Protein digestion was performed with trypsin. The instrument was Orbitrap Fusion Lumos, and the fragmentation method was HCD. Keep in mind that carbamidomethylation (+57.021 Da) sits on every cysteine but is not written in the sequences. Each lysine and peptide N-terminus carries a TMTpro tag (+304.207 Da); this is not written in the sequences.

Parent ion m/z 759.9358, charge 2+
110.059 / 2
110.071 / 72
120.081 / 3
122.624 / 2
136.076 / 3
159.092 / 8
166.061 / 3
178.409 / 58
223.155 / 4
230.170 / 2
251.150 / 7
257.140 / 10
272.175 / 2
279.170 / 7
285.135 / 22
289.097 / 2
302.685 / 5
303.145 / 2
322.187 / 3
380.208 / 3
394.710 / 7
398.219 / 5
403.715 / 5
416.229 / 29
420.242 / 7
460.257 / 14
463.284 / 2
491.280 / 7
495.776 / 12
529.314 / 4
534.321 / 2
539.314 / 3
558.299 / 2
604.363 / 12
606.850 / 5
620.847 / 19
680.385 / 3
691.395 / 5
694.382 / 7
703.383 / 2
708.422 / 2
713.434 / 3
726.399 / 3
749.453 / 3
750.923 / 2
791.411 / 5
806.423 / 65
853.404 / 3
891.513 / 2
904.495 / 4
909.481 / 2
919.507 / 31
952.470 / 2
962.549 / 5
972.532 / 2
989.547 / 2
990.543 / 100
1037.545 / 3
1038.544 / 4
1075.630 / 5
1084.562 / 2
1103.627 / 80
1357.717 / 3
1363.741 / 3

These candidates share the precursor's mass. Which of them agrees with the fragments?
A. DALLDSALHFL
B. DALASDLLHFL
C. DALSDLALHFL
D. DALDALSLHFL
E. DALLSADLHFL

C; DALSDLALHFL.

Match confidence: 90%
Peak identities: 110.07 -> Imm-H, 120.08 -> Imm-F, 223.16 -> int(LH-CO), 251.15 -> int(LH), 257.14 -> int(HF-CO), 279.17 -> y2, 285.14 -> int(HF), 322.19 -> int(ALH), 398.22 -> y3-H2O, 416.23 -> y3, 420.24 -> b1, 463.28 -> a2, 491.28 -> b2, 529.31 -> y4, 604.36 -> b3, 620.85 -> b9++, 691.40 -> b4, 694.38 -> b10++, 713.43 -> y6, 750.92 -> p-H2O++, 806.42 -> b5, 891.51 -> a6, 919.51 -> b6, 962.55 -> a7, 972.53 -> b7-H2O, 990.54 -> b7, 1075.63 -> a8, 1103.63 -> b8